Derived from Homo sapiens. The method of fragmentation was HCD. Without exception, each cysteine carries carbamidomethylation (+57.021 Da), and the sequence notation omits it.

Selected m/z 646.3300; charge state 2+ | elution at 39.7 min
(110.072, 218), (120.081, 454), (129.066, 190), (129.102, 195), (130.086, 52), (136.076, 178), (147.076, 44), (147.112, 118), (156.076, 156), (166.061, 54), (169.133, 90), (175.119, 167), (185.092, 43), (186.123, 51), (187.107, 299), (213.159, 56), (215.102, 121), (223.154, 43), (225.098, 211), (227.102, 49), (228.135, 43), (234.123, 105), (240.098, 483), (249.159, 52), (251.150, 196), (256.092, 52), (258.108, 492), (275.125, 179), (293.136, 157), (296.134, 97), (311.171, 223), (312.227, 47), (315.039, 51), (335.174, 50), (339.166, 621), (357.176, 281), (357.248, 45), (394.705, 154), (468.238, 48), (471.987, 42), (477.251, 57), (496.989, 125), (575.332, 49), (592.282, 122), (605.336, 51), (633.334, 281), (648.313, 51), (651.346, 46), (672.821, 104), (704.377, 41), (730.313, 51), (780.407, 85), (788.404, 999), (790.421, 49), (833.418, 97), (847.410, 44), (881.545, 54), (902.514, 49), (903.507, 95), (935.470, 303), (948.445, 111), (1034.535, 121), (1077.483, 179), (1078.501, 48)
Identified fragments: y1 +H at 156.076; y2 +H at 293.136; y4 +AL at 477.251; y5 +D at 592.282; y7 +PV at 788.404; y7^2+ at 394.705; y8 +F at 935.470; y8^2+ at 468.238; y9 +V at 1034.535; b2 +EQ at 258.108; b3 +V at 357.176; y2-H2O at 275.125; b2-H2O at 240.098; b3-H2O at 339.166; internal-VD-CO at 187.107; internal-VD at 215.102; internal-LH-CO at 223.154; internal-QV at 228.135; internal-LH at 251.150; internal-PVDALH at 633.334; imm H at 110.072; imm F at 120.081
Matches:
- EQVFPVDALHH (prob. 90%)
Modifications: none; Molecular formula: C59H86N16O17; Calculated monoisotopic mass: 1290.6357 Da; Error: +7.6 ppm; Explained intensity: 62%; Backbone bonds with an ion: 7 of 10